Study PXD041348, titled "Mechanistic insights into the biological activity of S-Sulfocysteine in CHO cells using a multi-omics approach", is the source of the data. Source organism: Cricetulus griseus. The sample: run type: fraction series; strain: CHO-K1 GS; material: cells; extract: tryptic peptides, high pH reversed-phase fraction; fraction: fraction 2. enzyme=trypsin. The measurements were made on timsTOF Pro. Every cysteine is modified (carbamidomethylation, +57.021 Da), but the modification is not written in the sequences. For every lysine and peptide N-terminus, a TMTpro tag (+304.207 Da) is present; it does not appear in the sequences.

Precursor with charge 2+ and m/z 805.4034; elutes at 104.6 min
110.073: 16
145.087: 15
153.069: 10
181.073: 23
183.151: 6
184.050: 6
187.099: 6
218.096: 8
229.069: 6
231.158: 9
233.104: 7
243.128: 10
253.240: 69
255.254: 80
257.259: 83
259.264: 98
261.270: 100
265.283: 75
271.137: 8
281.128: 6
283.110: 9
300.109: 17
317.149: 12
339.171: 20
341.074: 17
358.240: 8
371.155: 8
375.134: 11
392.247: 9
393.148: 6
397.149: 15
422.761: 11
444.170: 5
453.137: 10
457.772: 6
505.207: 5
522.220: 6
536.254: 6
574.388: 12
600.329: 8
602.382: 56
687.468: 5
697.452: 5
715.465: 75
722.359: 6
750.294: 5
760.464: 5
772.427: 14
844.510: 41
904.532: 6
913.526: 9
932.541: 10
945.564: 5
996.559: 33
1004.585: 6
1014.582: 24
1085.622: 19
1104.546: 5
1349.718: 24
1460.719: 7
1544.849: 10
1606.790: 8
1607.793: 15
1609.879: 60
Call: SPLIESTANMEN - 0.75
Measured neutral mass: 1608.792 Da
Fragment matches: 393.148: y3 | 392.247: b1 | 602.382: b3 | 715.465: b4 | 844.510: b5 | 375.134: y3-H2O | 697.452: b4-H2O | 913.526: b6-H2O | 1014.582: b7-H2O | 1085.622: b8-H2O | 1460.719: b11-NH3 | 574.388: a3 | 687.468: a4